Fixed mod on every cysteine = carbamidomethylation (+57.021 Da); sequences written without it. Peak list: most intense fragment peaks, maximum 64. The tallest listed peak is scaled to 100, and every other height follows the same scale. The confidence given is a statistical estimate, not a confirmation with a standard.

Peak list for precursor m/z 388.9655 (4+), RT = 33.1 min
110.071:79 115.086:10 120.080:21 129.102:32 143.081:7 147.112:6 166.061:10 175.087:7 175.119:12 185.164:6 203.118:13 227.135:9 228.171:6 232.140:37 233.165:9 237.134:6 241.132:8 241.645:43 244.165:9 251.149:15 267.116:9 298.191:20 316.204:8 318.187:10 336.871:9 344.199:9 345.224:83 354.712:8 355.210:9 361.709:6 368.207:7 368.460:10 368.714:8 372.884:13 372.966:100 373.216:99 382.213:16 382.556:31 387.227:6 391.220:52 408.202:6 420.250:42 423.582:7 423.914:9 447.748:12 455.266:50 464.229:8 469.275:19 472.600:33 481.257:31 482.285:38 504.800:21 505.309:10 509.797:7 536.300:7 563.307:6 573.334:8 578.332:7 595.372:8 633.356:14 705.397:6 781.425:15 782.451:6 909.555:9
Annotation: 175.12 [y1]; 232.14 [y2]; 345.22 [y3]; 482.29 [y4]; 241.65 [y4(2+)]; 595.37 [y5]; 298.19 [y5(2+)]; 781.43 [y7]; 391.22 [y7(2+)]; 455.27 [y8(2+)]; 504.80 [y9(2+)]; 336.87 [y9(3+)]; 573.33 [y10(2+)]; 382.56 [y10(3+)]; 420.25 [y11(3+)]; 469.28 [y12(3+)]; 408.20 [b3]; 578.33 [y5-NH3]; 382.21 [y7-H2O(2+)]; 344.20 [b3-CH4SO]; 481.26 [b4-CH4SO]; 267.12 [a2]; 372.97 [parent-CH4SO(4+)]; 228.17 [VK internal]; 237.13 [HV internal]; 251.15 [LH internal]; 110.07 [imm H]; 120.08 [imm F]; 373.22 [parent-CH4SO(4+) iso1]
Hits:
#1 M[Oxidation]FLHVKGEIHLGR (confident)
Modifications: oxidation on M1
Chemical formula: C70H113N21O17S
Calculated mass: 1551.8344 Da
Explained intensity: 72%
Bonds covered: 11 of 12
Measured neutral mass: 1551.833 Da
Residues the ladder does not order: G7-E8

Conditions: The origin of the sample is Homo sapiens. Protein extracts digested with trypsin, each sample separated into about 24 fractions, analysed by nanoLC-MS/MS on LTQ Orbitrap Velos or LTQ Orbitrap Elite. The peptides result from digestion with trypsin. Fragmentation by HCD.